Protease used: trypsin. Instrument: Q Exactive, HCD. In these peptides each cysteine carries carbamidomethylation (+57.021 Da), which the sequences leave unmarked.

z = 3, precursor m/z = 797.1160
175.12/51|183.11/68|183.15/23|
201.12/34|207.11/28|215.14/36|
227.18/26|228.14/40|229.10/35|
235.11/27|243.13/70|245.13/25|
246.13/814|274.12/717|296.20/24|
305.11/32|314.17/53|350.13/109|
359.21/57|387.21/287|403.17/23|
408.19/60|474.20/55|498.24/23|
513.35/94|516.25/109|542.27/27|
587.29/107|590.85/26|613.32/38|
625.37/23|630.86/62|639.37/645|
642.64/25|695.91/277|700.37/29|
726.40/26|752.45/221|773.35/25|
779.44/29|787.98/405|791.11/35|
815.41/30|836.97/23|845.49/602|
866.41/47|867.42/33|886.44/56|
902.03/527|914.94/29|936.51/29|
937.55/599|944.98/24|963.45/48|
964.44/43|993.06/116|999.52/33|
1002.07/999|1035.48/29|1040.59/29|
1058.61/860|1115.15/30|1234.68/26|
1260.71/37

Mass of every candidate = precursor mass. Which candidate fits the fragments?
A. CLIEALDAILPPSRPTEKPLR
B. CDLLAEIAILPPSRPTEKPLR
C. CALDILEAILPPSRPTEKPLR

The answer is A, CLIEALDAILPPSRPTEKPLR. Looking at matched b and y ions, we get 20 for A, 11 for B and 11 for C.

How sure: 99%
Fragment assignments:
| m/z | ion |
|---|---|
| 175.12 | y1+ |
| 513.35 | y4+ |
| 590.85 | y10++ |
| 639.37 | y11++ |
| 695.91 | y12++ |
| 752.45 | y13++ |
| 787.98 | y14++ |
| 845.49 | y15++ |
| 902.03 | y16++ |
| 937.55 | y17++ |
| 1002.07 | y18++ |
| 1058.61 | y19++ |
| 1115.15 | y20++ |
| 274.12 | b2+ |
| 387.21 | b3+ |
| 516.25 | b4+ |
| 587.29 | b5+ |
| 700.37 | b6+ |
| 886.44 | b8+ |
| 999.52 | b9+ |
| 625.37 | y5-NH3+ |
| 1260.71 | y11-NH3+ |
| 630.86 | y11-NH3++ |
| 836.97 | y15-NH3++ |
| 993.06 | y18-H2O++ |
| 498.24 | b4-H2O+ |
| 246.13 | a2+ |
| 359.21 | a3+ |
| 791.11 | precursor-H2O+++ |
| 215.14 | internal IE-CO |
| 227.18 | internal LI |
| 243.13 | internal IE |
| 314.17 | internal IEA |